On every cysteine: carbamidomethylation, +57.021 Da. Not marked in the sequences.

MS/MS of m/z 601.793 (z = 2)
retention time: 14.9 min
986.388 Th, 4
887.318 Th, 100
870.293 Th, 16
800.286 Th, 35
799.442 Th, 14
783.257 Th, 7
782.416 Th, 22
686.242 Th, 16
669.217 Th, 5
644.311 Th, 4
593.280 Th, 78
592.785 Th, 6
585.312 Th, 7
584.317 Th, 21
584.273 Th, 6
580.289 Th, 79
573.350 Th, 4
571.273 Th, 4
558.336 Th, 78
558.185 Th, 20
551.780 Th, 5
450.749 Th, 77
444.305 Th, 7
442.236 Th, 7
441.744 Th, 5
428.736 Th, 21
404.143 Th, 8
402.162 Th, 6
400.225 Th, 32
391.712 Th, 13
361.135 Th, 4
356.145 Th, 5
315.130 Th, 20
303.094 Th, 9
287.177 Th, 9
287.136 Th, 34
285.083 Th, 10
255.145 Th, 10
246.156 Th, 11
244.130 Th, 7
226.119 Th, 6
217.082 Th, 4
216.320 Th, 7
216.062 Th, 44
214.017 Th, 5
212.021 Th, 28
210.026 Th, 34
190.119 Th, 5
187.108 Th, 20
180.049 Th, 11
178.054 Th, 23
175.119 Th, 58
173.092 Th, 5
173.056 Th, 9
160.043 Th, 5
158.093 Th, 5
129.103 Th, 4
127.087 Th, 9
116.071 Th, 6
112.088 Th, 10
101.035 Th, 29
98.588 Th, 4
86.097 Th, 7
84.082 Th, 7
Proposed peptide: (carb)-GSDTPEEIRR, 80% or another sequence or form, 20%
Observed mass: 1201.571 Da
Peaks accounted for:
593.280 → prec-17^2+
450.749 → y7^2+
175.119 → y1
400.225 → y6^2+
101.035 → b1
782.416 → y6-17
799.442 → y6
391.712 → y6-17^2+
112.088 → immonium R-17
285.083 → b3-18
303.094 → b3
404.143 → b4
86.097 → immonium L/I
444.305 → y3
442.236 → y7-17^2+
592.785 → prec-18^2+
441.744 → y7-18^2+
356.145 → int(PEE)
158.093 → y1-17
551.780 → y9^2+
573.350 → y4

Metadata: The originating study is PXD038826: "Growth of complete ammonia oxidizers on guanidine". This one is from Candidatus Nitrospira inopinata. The protease used was trypsin. Measured on Q Exactive HF (HCD).